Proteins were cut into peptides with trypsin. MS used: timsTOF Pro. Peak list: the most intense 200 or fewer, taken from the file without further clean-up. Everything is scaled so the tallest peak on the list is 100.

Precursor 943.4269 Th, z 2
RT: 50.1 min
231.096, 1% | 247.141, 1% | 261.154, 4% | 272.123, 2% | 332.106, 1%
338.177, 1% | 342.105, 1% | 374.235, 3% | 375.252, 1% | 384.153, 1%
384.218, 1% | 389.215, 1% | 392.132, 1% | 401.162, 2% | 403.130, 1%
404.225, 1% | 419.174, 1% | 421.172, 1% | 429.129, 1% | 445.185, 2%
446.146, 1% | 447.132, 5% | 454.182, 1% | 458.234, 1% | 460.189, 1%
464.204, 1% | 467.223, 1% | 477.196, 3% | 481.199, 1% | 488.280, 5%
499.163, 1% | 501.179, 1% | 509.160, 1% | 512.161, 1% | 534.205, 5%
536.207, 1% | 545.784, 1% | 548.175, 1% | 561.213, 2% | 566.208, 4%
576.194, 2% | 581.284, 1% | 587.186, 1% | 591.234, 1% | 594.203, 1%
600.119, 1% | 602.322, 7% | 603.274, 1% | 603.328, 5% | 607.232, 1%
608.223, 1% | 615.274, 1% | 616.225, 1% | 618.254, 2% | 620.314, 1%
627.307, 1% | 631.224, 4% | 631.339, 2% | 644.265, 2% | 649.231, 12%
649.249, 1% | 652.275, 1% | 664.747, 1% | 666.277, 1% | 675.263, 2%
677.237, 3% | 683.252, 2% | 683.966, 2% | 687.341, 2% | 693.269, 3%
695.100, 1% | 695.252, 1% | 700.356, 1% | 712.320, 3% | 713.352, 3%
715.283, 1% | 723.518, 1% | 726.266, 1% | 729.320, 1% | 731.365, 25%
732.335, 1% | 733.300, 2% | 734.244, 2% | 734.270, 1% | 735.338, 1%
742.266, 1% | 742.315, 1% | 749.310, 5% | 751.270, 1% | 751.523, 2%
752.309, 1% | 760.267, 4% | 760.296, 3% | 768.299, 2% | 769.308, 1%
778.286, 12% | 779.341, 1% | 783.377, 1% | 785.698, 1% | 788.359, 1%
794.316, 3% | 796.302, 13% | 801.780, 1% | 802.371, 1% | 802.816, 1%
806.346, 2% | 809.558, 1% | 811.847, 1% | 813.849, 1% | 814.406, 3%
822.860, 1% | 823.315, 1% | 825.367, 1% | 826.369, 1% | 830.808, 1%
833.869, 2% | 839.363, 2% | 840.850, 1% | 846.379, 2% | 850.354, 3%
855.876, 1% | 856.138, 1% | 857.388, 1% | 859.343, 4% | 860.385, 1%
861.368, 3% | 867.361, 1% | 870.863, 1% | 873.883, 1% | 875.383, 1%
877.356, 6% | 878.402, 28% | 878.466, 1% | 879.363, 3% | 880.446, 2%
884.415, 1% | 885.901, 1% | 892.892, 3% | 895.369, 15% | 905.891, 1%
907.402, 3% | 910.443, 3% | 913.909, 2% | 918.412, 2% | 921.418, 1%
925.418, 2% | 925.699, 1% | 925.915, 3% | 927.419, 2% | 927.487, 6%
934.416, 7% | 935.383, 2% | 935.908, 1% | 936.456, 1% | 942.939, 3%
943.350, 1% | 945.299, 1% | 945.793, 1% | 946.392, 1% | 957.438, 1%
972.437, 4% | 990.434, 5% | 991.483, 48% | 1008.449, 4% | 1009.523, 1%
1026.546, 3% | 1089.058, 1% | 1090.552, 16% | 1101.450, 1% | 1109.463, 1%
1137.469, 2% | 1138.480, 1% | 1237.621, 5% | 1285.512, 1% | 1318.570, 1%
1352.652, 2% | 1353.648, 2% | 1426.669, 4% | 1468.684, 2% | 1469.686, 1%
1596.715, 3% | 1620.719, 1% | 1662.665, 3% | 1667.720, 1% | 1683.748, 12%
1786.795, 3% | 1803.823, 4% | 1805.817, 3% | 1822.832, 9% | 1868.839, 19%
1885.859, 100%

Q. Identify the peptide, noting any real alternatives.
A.
1. TTSEDDFVLM[Oxidation]ENNINK 99%

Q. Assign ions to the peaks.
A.
261.15,y2
374.24,y3
488.28,y4
602.32,y5
731.37,y6
878.40,y7
991.48,y8
1090.55,y9
545.78,y9²⁺
1237.62,y10
1352.65,y11
1596.72,y13
1683.75,y14
892.89,y15²⁺
419.17,b4
534.21,b5
649.23,b6
796.30,b7
895.37,b8
1008.45,b9
713.35,y6-H2O
814.41,y7-CH4SO
860.39,y7-H2O
861.37,y7-NH3
927.49,y8-CH4SO
833.87,y14-NH3²⁺
272.12,b3-H2O
401.16,b4-H2O
631.22,b6-H2O
778.29,b7-H2O
877.36,b8-H2O
990.43,b9-H2O
1137.47,b10-H2O
768.30,a7
934.42,prec-H2O²⁺
332.11,internal SED
447.13,internal SEDD
477.20,internal DDFV
603.33,y5 isotope
769.31,a7 isotope
1138.48,b10-H2O isotope
1353.65,y11 isotope

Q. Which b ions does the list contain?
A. b4, b5, b6, b7, b8 and b9.

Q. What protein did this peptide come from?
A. LOW QUALITY PROTEIN: plasma protease C1 inhibitor-like (LOC113107152, A0A6P6PUI7, Carassius auratus), residues 486 to 501 (not unique: other genes encoding it, 1).